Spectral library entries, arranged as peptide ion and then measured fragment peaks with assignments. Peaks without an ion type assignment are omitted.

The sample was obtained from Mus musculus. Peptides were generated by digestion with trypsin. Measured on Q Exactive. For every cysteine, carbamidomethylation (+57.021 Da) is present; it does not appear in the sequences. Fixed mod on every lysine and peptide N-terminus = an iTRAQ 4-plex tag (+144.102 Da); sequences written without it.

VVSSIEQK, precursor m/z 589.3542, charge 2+
101.071	67	imm Q
102.055	46	imm E
145.109	999	intact tag
173.128	43	int(SI-CO)
201.124	62	int(SI)
216.181	344	a1+
243.134	61	int(IE)
244.177	552	b1+
291.214	680	y1+
343.246	209	b2+
401.263	205	y2-H2O+
402.247	406	y2-NH3+
412.267	152	b3-H2O+
419.273	387	y2+
499.300	135	b4-H2O+
517.311	161	b4+
530.304	260	y3-H2O+
548.316	322	y3+
612.379	113	b5-H2O+
661.397	55	y4+
748.430	137	y5+
817.449	50	y6-H2O+
835.462	410	y6+
934.532	270	y7+
Posterior probability: 99%

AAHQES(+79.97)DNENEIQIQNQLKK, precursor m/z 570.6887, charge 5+
101.071	639	imm Q
102.055	821	imm E
110.072	133	imm H
145.109	236	intact tag
214.155	516	int(IQ-CO)
216.098	148	int(NE-CO)
226.082	526	int(NE-H2O)
242.150	468	int(IQ)
244.093	290	int(NE)
276.654	162	b4++
287.183	194	b2+
291.215	527	y1+
338.753	183	y3++
341.177	165	b5++
375.685	155	b6-H3PO4++
394.268	156	y4-NH3++
396.248	353	a3+
424.242	433	b3+
433.200	546	b7-H3PO4++
459.803	586	y5++
490.222	999	b8-H3PO4++
515.321	845	y6-NH3++
523.833	405	y6++
539.210	425	b8++
552.302	378	b4+
554.742	704	b9-H3PO4++
563.411	383	y2+
580.374	713	y7++
611.765	659	b10-H3PO4++
635.892	992	y8-NH3++
644.404	596	y8++
660.752	222	b10++
676.286	350	b11-H3PO4++
676.496	341	y3+
681.342	210	b5+
725.273	217	b11++
865.389	227	b7-H3PO4+
918.598	229	y5+
1029.629	185	y6-NH3+
Posterior probability: 99%

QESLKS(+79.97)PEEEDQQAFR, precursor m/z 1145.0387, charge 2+
112.087	123	imm R-NH3
120.081	108	imm F
145.109	491	intact tag
158.093	58	y1-NH3+
175.119	537	y1+
245.173	118	a1+
273.168	288	b1+
305.161	105	y2-NH3+
322.187	124	y2+
393.225	142	y3+
402.210	191	b2+
471.233	297	b3-H2O+
489.244	384	b3+
504.255	55	y4-NH3+
521.282	58	y4+
574.332	131	a4+
584.316	207	b4-H2O+
602.327	135	b4+
632.319	137	y5-NH3+
649.342	999	y5+
764.367	179	y6+
771.880	148	b11-H3PO4++
795.388	51	y12-H3PO4++
846.528	102	a5+
874.522	220	b5+
893.410	124	y7+
895.447	177	y14-H3PO4++
943.548	371	b6-H3PO4+
1004.442	43	y8-H2O+
1022.454	185	y8+
1096.048	712	p-H3PO4++
1248.552	431	y10+
1317.566	197	y11-H3PO4+
1542.742	154	b11-H3PO4+
1589.777	169	y12-H3PO4+
Posterior probability: 99%